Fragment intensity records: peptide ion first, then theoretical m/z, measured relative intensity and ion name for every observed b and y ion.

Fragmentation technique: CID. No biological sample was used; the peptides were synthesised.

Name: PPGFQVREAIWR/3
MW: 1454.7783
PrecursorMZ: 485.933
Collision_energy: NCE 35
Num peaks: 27
175.119 1 y1
195.113 1 b2
237.645 1 y3++
252.134 1 b3
273.163 1 y4++
337.685 1 y5++
361.198 1 y2
391.719 1 b7++
399.203 1 b4
415.735 1 y6++
456.240 1 b8++
465.269 1 y7++
474.282 1 y3
491.759 1 b9++
527.261 1 b5
529.299 2 y8++
545.319 1 y4
548.301 2 b10++
602.833 2 y9++
626.330 1 b6
631.344 33 y10++
641.341 3 b11++
674.362 1 y5
679.870 100 y11++
911.473 1 b8
982.510 1 b9
1095.595 1 b10

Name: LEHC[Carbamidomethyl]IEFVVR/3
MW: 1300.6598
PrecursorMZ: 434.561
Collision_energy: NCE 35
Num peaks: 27
175.119 7 y1
187.132 2 y3++
190.600 1 b3++
243.134 2 b2
260.666 20 y4++
270.615 1 b4++
274.187 33 y2
325.187 2 y5++
327.157 9 b5++
373.256 40 y3
380.193 2 b3
381.729 1 y6++
391.679 67 b6++
461.744 3 y7++
465.213 17 b7++
514.747 8 b8++
520.324 100 y4
530.274 7 y8++
540.224 5 b4
594.795 4 y9++
649.367 20 y5
653.308 12 b5
762.451 1 y6
782.350 14 b6
922.482 1 y7
929.419 4 b7
1028.487 1 b8

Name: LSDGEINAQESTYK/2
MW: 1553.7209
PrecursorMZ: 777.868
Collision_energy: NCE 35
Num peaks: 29
310.176 5 y2
316.150 2 b3
373.172 1 b4
411.224 7 y3
470.722 1 y8++
498.256 20 y4
502.214 13 b5
527.264 1 y9++
591.786 1 y10++
615.298 14 b6
620.296 2 y11++
627.298 22 y5
677.810 11 y12++
721.326 9 y13++
729.341 7 b7
755.357 32 y6
800.378 5 b8
826.394 36 y7
928.437 5 b9
940.437 100 y8
1053.521 57 y9
1057.480 7 b10
1144.512 2 b11
1182.564 6 y10
1239.585 11 y11
1245.559 2 b12
1354.612 8 y12
1408.623 2 b13
1441.644 1 y13

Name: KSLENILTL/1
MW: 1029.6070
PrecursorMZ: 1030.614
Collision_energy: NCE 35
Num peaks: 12
329.218 2 b3
346.234 1 y3
458.261 9 b4
459.318 1 y4
572.304 7 b5
573.361 1 y5
685.388 57 b6
702.403 1 y6
798.472 100 b7
815.487 2 y7
899.520 88 b8
902.519 1 y8

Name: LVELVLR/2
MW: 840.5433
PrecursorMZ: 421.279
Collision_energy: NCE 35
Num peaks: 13
175.119 2 y1
213.160 33 b2
288.203 6 y2
315.203 1 y5++
342.202 8 b3
364.737 1 y6++
387.271 10 y3
455.286 6 b4
500.355 12 y4
554.355 4 b5
629.398 100 y5
667.439 2 b6
728.466 3 y6

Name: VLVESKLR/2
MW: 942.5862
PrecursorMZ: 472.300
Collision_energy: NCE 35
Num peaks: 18
175.119 3 y1
213.160 35 b2
252.169 1 y4++
288.203 8 y2
312.228 7 b3
316.690 2 y5++
328.703 1 b6++
366.224 100 y6++
416.298 6 y3
422.766 45 y7++
441.271 5 b4
503.330 32 y4
528.303 1 b5
632.373 57 y5
656.398 2 b6
731.441 96 y6
769.482 3 b7
844.525 3 y7

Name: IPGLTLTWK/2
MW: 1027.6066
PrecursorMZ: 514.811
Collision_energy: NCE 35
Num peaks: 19
147.113 1 y1
211.144 2 b2
268.166 1 b3
324.689 1 y5++
333.192 1 y2
381.231 1 y6++
381.250 1 b4
409.742 1 y7++
434.240 1 y3
458.269 100 y8++
482.297 1 b5
547.324 1 y4
595.381 1 b6
648.372 5 y5
696.429 1 b7
761.456 1 y6
818.477 14 y7
882.508 1 b8
915.530 9 y8

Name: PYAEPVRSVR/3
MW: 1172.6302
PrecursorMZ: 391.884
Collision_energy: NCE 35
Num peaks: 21
175.119 2 y1
181.113 1 y3++
259.164 1 y4++
261.123 12 b2
274.187 1 y2
308.698 1 y5++
332.160 3 b3
357.224 29 y6++
361.219 2 y3
407.216 1 b7++
421.746 8 y7++
450.732 1 b8++
457.264 100 y8++
461.203 5 b4
500.267 1 b9++
517.320 1 y4
538.796 73 y9++
558.256 1 b5
616.389 1 y5
657.324 1 b6
713.442 1 y6